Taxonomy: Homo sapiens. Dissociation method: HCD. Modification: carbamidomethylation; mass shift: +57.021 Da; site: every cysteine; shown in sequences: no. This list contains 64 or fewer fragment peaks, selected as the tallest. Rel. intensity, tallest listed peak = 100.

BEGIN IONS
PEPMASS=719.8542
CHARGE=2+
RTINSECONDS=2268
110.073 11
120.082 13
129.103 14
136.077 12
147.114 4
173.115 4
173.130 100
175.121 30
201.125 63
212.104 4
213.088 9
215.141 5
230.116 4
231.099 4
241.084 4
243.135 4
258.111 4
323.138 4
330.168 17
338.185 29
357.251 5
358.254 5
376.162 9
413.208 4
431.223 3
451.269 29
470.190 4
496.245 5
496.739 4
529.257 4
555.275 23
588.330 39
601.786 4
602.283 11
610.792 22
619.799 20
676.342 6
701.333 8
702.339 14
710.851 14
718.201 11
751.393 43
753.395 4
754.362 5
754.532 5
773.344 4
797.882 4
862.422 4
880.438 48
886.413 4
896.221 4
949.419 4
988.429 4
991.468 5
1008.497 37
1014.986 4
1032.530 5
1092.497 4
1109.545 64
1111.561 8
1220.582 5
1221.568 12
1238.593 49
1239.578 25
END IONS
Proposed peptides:
1. SLETQEYHLYR, secure, 99%
Modified residues: none
Explained intensity: 77%
Backbone bonds with an ion: 10 of 10
Organism: Homo sapiens
Neutral mass: 1437.694 Da
Peaks accounted for:
  110.07 imm(H)
  136.08 imm(Y)
  173.13 a2
  175.12 y1
  201.13 b2
  212.10 TQ-18 internal
  213.09 ET-18 internal
  215.14 LE-28 internal
  230.12 TQ internal
  231.10 ET internal
  243.14 LE internal
  258.11 QE internal
  330.17 b3
  338.19 y2
  413.21 b4-18
  451.27 y3
  555.28 y8^2
  588.33 y4
  610.79 y9-18^2
  619.80 y9^2
  676.34 y10^2
  710.85 prec-18^2
  751.39 y5
  862.42 y6-18
  880.44 y6
  991.47 y7-17
  1008.50 y7
  1109.55 y8
  1220.58 y9-18
  1221.57 y9-17
  1238.59 y9